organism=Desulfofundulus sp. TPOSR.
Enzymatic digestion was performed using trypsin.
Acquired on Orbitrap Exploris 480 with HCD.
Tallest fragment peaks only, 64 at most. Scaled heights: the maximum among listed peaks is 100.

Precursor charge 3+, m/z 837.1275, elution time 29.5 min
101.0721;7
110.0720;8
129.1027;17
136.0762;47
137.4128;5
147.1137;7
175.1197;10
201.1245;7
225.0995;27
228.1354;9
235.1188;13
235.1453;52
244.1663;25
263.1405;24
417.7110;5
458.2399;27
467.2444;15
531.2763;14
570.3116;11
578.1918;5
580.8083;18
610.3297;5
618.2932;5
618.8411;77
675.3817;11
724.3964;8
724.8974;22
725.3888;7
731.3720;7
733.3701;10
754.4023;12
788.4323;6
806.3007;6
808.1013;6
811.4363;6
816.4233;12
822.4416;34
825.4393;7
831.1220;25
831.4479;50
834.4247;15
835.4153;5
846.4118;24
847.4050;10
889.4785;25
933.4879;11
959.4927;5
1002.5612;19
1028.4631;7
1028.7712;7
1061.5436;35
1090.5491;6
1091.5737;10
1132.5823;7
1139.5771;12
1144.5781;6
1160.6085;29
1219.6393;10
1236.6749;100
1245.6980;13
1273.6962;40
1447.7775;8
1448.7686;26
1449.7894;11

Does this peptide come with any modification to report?
No.

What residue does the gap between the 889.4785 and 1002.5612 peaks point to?
The gap is 113.0827, which matches leucine or isoleucine (L/I), residue mass 113.0841.

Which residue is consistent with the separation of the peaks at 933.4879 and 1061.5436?
Difference 128.0557, in line with glutamine (Q) (residue mass 128.0586).

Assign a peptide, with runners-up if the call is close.
RGDYLGATVQVIPHITNEIKER
Confidence in the match: very strong

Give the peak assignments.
{"y1": 175.1197, "y6": 788.4323, "y7": 889.4785, "y8": 1002.5612, "y9²⁺": 570.3116, "y10": 1236.6749, "y10²⁺": 618.8411, "y11²⁺": 675.3817, "b7": 733.3701, "b8²⁺": 417.7110, "b9": 933.4879, "b9²⁺": 467.2444, "b10": 1061.5436, "b10²⁺": 531.2763, "b11": 1160.6085, "b11²⁺": 580.8083, "b12": 1273.6962, "b14²⁺": 754.4023, "y10-NH3": 1219.6393, "y10-NH3²⁺": 610.3297, "b9-H2O²⁺": 458.2399, "a12": 1245.6980, "parent-H2O³⁺": 831.1220, "parent-NH3³⁺": 831.4479, "internal TV": 201.1245, "internal VQ": 228.1354, "internal PH": 235.1188, "imm Q": 101.0721, "imm H": 110.0720, "imm Y": 136.0762}

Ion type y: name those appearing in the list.
y1, y6, y7, y8, y9, y10 and y11.

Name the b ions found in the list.
b7, b8, b9, b10, b11, b12 and b14.

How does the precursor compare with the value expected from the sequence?
Error in ppm: +6.3 (calculated m/z 837.1222).